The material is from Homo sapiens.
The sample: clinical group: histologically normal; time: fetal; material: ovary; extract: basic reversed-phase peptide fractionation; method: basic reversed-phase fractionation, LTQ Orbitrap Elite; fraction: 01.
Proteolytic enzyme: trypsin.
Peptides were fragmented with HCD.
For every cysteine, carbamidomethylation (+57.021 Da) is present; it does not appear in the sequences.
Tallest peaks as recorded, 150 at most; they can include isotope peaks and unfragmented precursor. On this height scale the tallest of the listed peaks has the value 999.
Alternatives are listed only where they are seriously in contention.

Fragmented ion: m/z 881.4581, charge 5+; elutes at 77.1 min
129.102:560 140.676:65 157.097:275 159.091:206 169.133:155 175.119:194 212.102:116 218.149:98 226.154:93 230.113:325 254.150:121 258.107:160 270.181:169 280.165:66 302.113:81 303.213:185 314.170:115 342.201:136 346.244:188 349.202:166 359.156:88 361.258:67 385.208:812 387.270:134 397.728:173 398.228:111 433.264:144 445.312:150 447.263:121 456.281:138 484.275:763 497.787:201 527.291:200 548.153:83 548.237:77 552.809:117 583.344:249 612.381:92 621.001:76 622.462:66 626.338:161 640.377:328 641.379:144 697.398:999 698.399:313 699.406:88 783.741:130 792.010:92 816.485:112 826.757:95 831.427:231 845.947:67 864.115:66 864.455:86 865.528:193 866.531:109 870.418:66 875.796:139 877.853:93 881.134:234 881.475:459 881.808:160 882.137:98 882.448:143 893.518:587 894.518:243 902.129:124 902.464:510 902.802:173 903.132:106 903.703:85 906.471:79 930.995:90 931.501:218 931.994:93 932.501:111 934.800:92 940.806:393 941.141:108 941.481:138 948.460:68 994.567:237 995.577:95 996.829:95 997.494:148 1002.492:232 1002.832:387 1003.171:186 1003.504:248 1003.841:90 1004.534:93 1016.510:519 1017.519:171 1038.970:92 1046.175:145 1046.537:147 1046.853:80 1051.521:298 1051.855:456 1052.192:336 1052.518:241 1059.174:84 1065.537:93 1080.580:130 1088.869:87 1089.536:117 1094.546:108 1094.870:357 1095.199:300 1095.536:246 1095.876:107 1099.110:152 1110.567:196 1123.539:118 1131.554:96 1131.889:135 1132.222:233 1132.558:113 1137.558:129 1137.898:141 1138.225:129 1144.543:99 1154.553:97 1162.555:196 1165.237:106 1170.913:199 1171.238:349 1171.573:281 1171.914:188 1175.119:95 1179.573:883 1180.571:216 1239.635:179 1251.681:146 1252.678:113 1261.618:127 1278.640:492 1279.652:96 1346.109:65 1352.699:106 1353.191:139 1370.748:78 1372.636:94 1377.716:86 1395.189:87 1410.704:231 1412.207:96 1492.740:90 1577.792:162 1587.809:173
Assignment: LREQLGPVTQEFWDNLEKETEGLRQEMSKDLEEVKAK (0.90)
Elemental formula: C191H308N52O65S | Error: +9.7 ppm | Matched intensity: 41% | Bond coverage: 19 of 36 | Source protein: Apolipoprotein A-I (APOA1, P02647) | Protein's organism: Homo sapiens | Neutral mass: 4402.254 Da
What each peak is: y1-H2O = 129.10 | imm W = 159.09 | y2 = 218.15 | int. GPV = 254.15 | y3 = 346.24 | b6²⁺ = 349.20 | int. TQE = 359.16 | b7²⁺ = 397.73 | b7²⁺+i = 398.23 | y4 = 445.31 | b8²⁺ = 447.26 | b9²⁺ = 497.79 | b4 = 527.29 | b10-H2O²⁺ = 552.81 | a5 = 612.38 | y16³⁺ = 621.00 | b11²⁺ = 626.34 | b5 = 640.38 | b5+i = 641.38 | b6 = 697.40 | b6+i = 698.40 | b6+2i = 699.41 | y7 = 816.49 | y14²⁺ = 845.95 | y22³⁺ = 864.12 | y22³⁺+i = 864.46 | a8 = 865.53 | a8+i = 866.53 | precursor-H2O⁵⁺ = 877.85 | b8 = 893.52 | b8+i = 894.52 | y23³⁺ = 902.13 | y16²⁺ = 931.00 | y8 = 931.50 | y8+i = 932.50 | b9 = 994.57 | b9+i = 995.58 | y25³⁺ = 1002.49 | y25³⁺+i = 1002.83 | y25³⁺+2i = 1003.17 | y25³⁺+3i = 1003.50 | y26³⁺ = 1051.52 | y26³⁺+i = 1051.86 | y26³⁺+2i = 1052.19 | y26³⁺+3i = 1052.52 | y27³⁺ = 1094.55 | y19²⁺ = 1110.57 | y29³⁺ = 1170.91 | y29³⁺+i = 1171.24 | y29³⁺+2i = 1171.57 | y29³⁺+3i = 1171.91 | b11 = 1251.68 | b11+i = 1252.68 | y23²⁺ = 1352.70 | y23²⁺+i = 1353.19